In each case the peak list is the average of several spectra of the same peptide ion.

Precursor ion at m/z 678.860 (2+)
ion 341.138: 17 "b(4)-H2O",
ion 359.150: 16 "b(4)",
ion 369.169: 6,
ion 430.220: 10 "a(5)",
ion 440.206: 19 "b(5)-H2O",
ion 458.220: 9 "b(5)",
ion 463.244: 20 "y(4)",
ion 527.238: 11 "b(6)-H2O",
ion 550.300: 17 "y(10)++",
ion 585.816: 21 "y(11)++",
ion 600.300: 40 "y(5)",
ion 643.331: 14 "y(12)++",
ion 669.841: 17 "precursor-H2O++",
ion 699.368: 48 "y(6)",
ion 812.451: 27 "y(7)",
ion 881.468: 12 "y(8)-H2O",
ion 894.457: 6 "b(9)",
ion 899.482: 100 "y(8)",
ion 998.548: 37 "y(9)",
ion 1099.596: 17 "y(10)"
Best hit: AN(deam)ATVSIVHSQTK
Probability: 99%
Mods: deamidation on N2
Molecular formula: C57H97N17O21
Theoretical neutral mass: 1355.7045 Da
Residues the ladder does not order: S10-K13

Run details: Organism(s): Zea mays. The peptide ions were fragmented by CID.